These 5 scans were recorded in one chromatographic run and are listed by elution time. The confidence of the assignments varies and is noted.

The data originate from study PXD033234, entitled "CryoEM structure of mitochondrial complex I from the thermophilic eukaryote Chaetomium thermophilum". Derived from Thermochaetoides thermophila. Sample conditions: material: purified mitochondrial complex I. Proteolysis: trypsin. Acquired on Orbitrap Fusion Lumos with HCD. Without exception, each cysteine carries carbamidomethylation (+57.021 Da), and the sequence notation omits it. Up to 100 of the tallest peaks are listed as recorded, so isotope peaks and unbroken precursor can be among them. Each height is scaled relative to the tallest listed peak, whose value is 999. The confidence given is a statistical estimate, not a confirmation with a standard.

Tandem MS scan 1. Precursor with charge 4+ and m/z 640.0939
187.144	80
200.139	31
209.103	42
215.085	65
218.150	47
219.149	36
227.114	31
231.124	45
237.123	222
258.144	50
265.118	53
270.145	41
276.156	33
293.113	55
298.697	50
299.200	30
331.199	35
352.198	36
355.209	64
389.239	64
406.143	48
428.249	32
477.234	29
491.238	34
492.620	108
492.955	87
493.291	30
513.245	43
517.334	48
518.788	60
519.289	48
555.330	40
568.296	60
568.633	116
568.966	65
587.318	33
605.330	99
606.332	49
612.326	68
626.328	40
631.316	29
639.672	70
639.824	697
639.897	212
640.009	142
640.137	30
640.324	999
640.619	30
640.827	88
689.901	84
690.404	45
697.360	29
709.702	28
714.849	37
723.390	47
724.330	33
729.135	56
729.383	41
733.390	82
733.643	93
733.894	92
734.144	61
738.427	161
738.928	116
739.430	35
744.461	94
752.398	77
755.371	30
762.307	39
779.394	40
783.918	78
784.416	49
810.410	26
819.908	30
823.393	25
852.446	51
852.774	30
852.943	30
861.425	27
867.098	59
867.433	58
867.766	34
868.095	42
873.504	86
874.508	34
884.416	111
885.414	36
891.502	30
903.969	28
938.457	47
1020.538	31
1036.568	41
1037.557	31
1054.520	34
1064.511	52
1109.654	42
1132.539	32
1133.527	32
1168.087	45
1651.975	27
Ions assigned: 1109.654 y10 | 555.330 y10++ | 689.901 y13++ | 738.427 y14++ | 492.620 y14+++ | 513.245 b4 | 626.328 b5 | 755.371 b6 | 884.416 b7 | 491.238 b8++ | 1064.511 b9-H2O | 219.149 a2 | 492.955 y14+++ 13C | 493.291 y14+++ 13C2 | 690.404 y13++ 13C | 738.928 y14++ 13C | 739.430 y14++ 13C2 | 885.414 b7 13C
First choice: FVEHIEEPTPPATPVEEAKPVLK (90%)
Chemical formula: C118H185N27O36; Precursor error: -0.4 ppm; Backbone bonds with an ion: 8 of 22; Protein's organism: Chaetomium thermophilum

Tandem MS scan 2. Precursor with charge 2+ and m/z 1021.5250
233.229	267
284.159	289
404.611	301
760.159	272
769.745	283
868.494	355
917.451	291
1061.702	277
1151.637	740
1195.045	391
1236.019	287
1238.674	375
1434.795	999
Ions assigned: 868.494 y8 | 1151.637 y11 | 1238.674 y12 | 1434.795 y14 | 284.159 internal PVS
First choice: LDSYEPVSPVSPLVESAPR (60%)

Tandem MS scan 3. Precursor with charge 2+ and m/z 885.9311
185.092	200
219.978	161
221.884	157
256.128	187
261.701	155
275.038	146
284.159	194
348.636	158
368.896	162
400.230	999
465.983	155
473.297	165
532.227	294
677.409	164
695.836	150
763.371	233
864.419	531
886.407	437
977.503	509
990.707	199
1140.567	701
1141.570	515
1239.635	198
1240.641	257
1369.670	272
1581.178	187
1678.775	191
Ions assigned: 400.230 y3 | 763.371 y6 | 864.419 y7 | 977.503 y8 | 1140.567 y9 | 1239.635 y10 | 532.227 b5 | 185.092 b2-H2O | 256.128 b3-H2O | 1141.570 y9 13C | 1240.641 y10 13C
First choice: TTAEEVYLTFTDPQR (90%)
Chemical formula: C78H119N19O28; Precursor error: +0.3 ppm; Backbone bonds with an ion: 6 of 14; Protein's organism: Chaetomium thermophilum

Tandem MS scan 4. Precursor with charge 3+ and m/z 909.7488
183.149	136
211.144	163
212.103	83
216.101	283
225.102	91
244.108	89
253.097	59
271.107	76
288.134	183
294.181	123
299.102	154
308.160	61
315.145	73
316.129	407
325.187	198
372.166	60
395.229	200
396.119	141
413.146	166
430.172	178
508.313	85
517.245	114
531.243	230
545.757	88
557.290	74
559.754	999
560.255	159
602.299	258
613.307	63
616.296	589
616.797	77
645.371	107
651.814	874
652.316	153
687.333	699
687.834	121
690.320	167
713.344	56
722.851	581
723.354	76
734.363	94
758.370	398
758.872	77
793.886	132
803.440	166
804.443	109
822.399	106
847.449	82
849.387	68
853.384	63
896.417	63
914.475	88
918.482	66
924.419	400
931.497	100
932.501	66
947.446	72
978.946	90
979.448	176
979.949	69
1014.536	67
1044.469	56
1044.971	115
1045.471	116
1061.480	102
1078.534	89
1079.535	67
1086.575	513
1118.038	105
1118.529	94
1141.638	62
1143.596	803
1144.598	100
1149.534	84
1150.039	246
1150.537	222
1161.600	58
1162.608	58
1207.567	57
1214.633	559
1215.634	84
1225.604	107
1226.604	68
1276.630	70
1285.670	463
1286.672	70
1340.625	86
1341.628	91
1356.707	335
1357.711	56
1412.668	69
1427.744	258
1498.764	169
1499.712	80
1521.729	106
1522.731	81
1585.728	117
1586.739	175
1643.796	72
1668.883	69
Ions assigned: 294.181 y2 | 395.229 y3 | 508.313 y4 | 645.371 y5 | 803.440 y7 | 931.497 y8 | 1078.534 y9 | 1225.604 y10 | 613.307 y10++ | 1340.625 y11 | 1585.728 y14 | 978.946 y17++ | 1044.469 y18++ | 1149.534 y20++ | 316.129 b2 | 430.172 b3 | 914.475 y8-NH3 | 1014.536 y9-CH4SO | 1161.600 y10-CH4SO | 1276.630 y11-CH4SO | 1521.729 y14-CH4SO | 413.146 b3-NH3 | 288.134 a2 | 804.443 y7 13C | 932.501 y8 13C | 979.448 y17++ 13C | 979.949 y17++ 13C2 | 1044.971 y18++ 13C | 1045.471 y18++ 13C2 | 1079.535 y9 13C | 1162.608 y10-CH4SO 13C | 1226.604 y10 13C | 1341.628 y11 13C | 1522.731 y14-CH4SO 13C | 1586.739 y14 13C
First choice: WENPLMGWQSSADFM(ox)QGTHLTFK (99%)
Chemical formula: C123H175N31O36S2; Precursor error: -0.4 ppm; Backbone bonds with an ion: 14 of 22; Protein's organism: Chaetomium thermophilum

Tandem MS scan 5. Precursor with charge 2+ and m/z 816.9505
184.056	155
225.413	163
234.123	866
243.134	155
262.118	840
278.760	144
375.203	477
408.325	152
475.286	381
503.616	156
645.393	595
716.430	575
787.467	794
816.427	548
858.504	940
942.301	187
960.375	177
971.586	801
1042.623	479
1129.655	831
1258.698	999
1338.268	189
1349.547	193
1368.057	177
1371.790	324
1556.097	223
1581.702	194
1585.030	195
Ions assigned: 475.286 y5 | 645.393 y7 | 716.430 y8 | 787.467 y9 | 858.504 y10 | 971.586 y11 | 1042.623 y12 | 1129.655 y13 | 1258.698 y14 | 1371.790 y15 | 262.118 b2 | 375.203 b3 | 234.123 a2 | 243.134 internal LE
First choice: NFLESALAAAGLGSAIK (99%)
Chemical formula: C73H121N19O23; Precursor error: -1.1 ppm; Backbone bonds with an ion: 10 of 16; Protein's organism: Chaetomium thermophilum